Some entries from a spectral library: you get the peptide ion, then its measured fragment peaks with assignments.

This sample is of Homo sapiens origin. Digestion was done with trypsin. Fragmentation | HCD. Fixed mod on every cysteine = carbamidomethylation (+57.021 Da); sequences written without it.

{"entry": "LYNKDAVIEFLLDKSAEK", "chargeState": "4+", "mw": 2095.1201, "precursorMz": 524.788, "msms": [[102.054,0.177,"E immonium"],[110.071,0.133],[120.081,0.801,"F immonium"],[129.102,0.595,"y1-H2O"],[130.086,0.159,"y1-NH3"],[136.076,0.955,"Y immonium"],[147.113,0.372,"y1"],[185.165,0.261],[215.139,0.218,"int. IE-CO"],[233.165,0.188,"int. FL-CO"],[243.132,0.271,"int. IE"],[244.128,0.142,"int. KD"],[249.123,0.248,"int. EF-CO"],[249.159,0.394,"a2"],[261.159,0.174,"int. FL"],[277.118,0.216,"int. EF"],[277.154,0.140,"b2"],[388.720,0.142],[390.201,0.161,"int. IEF"],[395.716,0.143,"y7++"],[434.225,0.250,"y4"],[452.257,0.192,"y8++"],[482.822,0.121],[528.277,0.171],[562.318,0.401,"y5"],[581.309,0.578,"y10-H2O++"],[590.315,0.540,"y10++"],[634.314,0.205,"b5"],[646.858,0.401,"y11++"],[677.347,0.682,"y6"],[691.329,0.165],[705.355,0.660,"b6"],[790.430,1.000,"y7"],[804.422,0.491,"b7"],[835.459,0.143],[853.967,0.142],[903.513,0.496,"y8"],[1050.578,0.532,"y9"],[1179.620,0.243,"y10"],[1218.847,0.136]]}
Chance of being right: 0.99

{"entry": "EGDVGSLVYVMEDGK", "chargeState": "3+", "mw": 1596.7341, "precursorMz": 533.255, "msms": [[129.103,0.231,"y1-H2O"],[136.076,0.930,"Y immonium"],[147.113,0.098,"y1"],[186.124,0.083,"y2-H2O"],[187.109,0.081,"y2-NH3"],[187.145,0.109],[204.135,0.339,"y2"],[212.140,0.142],[230.151,0.136],[235.145,0.389,"int. VY-CO"],[239.096,0.085],[240.135,0.116],[263.140,0.197,"int. VY"],[282.184,0.081],[284.089,0.112,"b3-H2O"],[297.649,0.092],[302.100,0.109,"b3"],[311.209,0.150],[319.162,0.350,"y3"],[339.204,0.083],[355.162,0.250],[376.118,0.087,"int. MED"],[380.249,0.144],[383.158,0.079,"b4-H2O"],[430.196,0.163,"y4-H2O"],[448.205,0.325,"y4"],[563.369,0.300],[579.247,1.000,"y5"],[594.290,0.225],[612.302,0.127],[622.286,0.178],[640.296,0.316,"b7-H2O"],[678.316,0.628,"y6"],[721.354,0.130],[724.245,0.079],[739.365,0.252,"b8-H2O"],[757.375,0.114,"b8"],[759.492,0.100],[841.379,0.655,"y7"],[940.447,0.086,"y8"]]}
Chance of being right: 0.99